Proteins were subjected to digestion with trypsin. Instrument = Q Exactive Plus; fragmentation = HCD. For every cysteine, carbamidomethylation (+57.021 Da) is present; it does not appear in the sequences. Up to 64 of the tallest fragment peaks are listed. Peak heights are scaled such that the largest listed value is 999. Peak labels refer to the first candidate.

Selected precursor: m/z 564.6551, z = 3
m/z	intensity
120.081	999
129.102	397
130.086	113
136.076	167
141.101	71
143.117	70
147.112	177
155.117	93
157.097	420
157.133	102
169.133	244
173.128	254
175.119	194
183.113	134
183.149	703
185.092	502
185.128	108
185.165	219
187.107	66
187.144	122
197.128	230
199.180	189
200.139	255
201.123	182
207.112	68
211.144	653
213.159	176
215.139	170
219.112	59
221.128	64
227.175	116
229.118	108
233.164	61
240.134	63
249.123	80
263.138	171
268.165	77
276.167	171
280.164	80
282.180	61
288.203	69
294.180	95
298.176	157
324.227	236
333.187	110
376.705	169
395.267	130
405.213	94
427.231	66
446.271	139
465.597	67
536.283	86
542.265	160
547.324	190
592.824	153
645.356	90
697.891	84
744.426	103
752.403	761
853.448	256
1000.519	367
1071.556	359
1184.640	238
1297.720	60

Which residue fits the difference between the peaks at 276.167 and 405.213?
The separation is 129.046, consistent with glutamate (E) at residue mass 129.043.

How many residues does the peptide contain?
15 residues.

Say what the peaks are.
120.081 (imm. F), 157.097 (a2), 157.133 (int LA-CO), 175.119 (y1), 183.149 (int PL-CO), 185.092 (b2), 185.128 (int LA), 199.180 (int LL-CO), 211.144 (int PL), 219.112 (int AF), 221.128 (int FT-CO), 227.175 (int LL), 249.123 (int FT), 276.167 (y2), 280.164 (b3-H2O), 298.176 (b3), 324.227 (int LPL), 376.705 (y6++), 395.267 (int PLLA), 405.213 (y3), 427.231 (y7++), 465.597 (y12+++), 536.283 (y9++), 542.265 (y4), 592.824 (y10++), 697.891 (y12++), 752.403 (y6), 853.448 (y7), 1000.519 (y8), 1071.556 (y9), 1184.640 (y10), 1297.720 (y11)

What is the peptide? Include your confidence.
SPLPLLAFTPLHETR 99%